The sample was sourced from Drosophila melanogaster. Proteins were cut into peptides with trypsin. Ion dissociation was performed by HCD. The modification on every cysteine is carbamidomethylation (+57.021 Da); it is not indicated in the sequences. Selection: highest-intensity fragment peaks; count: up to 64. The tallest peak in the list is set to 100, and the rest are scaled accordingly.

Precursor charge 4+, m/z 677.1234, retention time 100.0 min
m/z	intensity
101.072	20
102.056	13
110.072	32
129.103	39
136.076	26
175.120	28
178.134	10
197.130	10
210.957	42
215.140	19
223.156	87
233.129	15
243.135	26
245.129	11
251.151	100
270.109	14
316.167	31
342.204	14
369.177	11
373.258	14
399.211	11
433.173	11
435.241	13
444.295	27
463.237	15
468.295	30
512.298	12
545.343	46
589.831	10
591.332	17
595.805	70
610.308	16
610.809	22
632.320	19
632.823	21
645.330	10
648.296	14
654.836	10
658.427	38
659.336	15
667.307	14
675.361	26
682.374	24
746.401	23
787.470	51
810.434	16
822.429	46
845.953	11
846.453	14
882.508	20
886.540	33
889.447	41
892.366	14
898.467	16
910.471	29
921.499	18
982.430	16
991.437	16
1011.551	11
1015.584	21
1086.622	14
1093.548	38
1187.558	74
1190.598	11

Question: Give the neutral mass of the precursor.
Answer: Taking the proton mass 1.00728 off the m/z and then multiplying by 4 gives 2704.464 Da.

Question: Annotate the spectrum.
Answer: 787.47 [y7] | 545.34 [y5] | 658.43 [y6] | 886.54 [y8] | 910.47 [b16 2+] | 175.12 [y1] | 444.30 [y4] | 682.37 [b12 2+] | 746.40 [b13 2+] | 1015.58 [y9] | 101.07 [imm. Q] | 810.43 [b14 2+] | 373.26 [y3] | 1086.62 [y10] | 846.45 [b15 2+ isotope] | 102.06 [imm. E] | 845.95 [b15 2+] | 589.83 [b10 2+]

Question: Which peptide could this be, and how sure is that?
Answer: KQVEPETRPLGQQQAEVELTAVVR
Chance of being right: 99%
Likely also present: IEVISVEDPPVR (2+, m/z 676.88): 243.14 [b2] | 342.20 [b3] | 468.30 [y4] | 898.47 [y8] | 1011.55 [y9]